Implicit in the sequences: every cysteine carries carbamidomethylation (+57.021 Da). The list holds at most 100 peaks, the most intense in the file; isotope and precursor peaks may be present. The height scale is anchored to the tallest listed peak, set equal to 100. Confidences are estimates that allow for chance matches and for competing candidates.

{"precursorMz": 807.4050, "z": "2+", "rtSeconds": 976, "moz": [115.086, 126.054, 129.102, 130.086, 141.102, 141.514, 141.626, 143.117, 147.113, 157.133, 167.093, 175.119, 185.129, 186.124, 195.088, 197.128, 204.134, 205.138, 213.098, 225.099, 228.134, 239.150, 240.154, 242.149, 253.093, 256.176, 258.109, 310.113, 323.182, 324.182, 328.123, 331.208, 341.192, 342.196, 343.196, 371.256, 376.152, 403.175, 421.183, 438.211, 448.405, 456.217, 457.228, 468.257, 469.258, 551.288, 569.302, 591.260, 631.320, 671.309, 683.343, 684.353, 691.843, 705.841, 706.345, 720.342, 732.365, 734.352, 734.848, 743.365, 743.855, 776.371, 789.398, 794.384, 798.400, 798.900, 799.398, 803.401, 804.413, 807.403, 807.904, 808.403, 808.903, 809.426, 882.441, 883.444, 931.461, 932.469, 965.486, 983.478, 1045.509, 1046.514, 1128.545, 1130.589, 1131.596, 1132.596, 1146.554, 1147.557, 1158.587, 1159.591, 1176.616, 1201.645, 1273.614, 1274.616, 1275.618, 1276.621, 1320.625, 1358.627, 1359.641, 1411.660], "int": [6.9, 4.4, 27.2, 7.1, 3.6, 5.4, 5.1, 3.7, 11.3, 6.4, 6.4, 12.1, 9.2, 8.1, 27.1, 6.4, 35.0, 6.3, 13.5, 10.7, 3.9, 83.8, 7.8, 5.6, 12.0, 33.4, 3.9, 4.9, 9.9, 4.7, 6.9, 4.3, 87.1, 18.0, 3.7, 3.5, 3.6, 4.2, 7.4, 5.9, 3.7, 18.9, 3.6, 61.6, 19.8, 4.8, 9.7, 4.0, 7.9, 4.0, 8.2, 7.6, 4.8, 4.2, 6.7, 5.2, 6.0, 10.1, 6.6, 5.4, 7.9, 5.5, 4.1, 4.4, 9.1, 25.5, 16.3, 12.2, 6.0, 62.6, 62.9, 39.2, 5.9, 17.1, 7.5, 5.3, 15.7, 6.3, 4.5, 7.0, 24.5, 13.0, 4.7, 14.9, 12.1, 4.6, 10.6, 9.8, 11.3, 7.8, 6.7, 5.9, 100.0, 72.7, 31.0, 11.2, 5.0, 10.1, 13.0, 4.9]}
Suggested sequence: VRPDYTAQNLDHGK 99%
Modifications: none | Elemental formula: C69H108N22O23 | Calculated mass: 1612.7958 Da | Backbone bonds with an ion: 11 of 13 | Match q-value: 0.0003 | Residues the ladder does not order: V1-R2, P3-D4
Fragment matches:
- y(1)-H2O, 129.102
- y(1)-NH3, 130.086
- y(1), 147.113
- internal-HG-CO, 167.093
- y(2)-H2O, 186.124
- internal-HG, 195.088
- y(2), 204.134
- y(2) 13C, 205.138
- internal-DH-CO, 225.099
- internal-NL, 228.134
- b(2)-NH3, 239.150
- b(2)-NH3 13C, 240.154
- internal-DH, 253.093
- b(2), 256.176
- internal-DHG, 310.113
- y(3)-H2O, 323.182
- y(3)-H2O 13C, 324.182
- y(3), 341.192
- y(3) 13C, 342.196
- y(3) 13C2, 343.196
- internal-PDY, 376.152
- y(4)-H2O, 438.211
- y(4), 456.217
- b(8)-H2O(2+), 457.228
- b(4), 468.257
- b(4) 13C, 469.258
- y(5)-H2O, 551.288
- y(5), 569.302
- b(5), 631.320
- y(12)-NH3(2+), 671.309
- y(6), 683.343
- b(12)(2+), 705.841
- b(12)(2+) 13C, 706.345
- b(6), 732.365
- b(13)(2+), 734.352
- b(13)(2+) 13C, 734.848
- y(7)-NH3, 794.384
- prec-H2O(2+), 798.400
- prec-NH3(2+), 798.900
- prec-NH3(2+) 13C, 799.398
- b(7), 803.401
- prec(2+), 807.403
- prec(2+) 13C, 807.904
- prec(2+) 13C2, 808.403
- prec(2+) 13C3, 808.903
- y(8), 882.441
- y(8) 13C, 883.444
- b(8), 931.461
- b(8) 13C, 932.469
- y(9)-H2O, 965.486
- y(9), 983.478
- b(9), 1045.509
- b(9) 13C, 1046.514
- y(10)-H2O, 1128.545
- a(10), 1130.589
- a(10) 13C, 1131.596
- a(10) 13C2, 1132.596
- y(10), 1146.554
- y(10) 13C, 1147.557
- b(10), 1158.587
- b(10) 13C, 1159.591
- b(11), 1273.614
- b(11) 13C, 1274.616
- b(11) 13C2, 1275.618
- b(11) 13C3, 1276.621
- y(12), 1358.627
- y(12) 13C, 1359.641

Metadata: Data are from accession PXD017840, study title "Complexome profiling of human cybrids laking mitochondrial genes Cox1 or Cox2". Taxon: Homo sapiens. Sample details: run type: fraction series; strain: 143B osteosarcoma-derived cybrid; genotype: lacking mitochondrial MT-CO2 (Cox2); extract: blue-native gel slice, in-gel tryptic digest; fraction: 31. The digestion used trypsin. Acquisition: HCD on Q Exactive.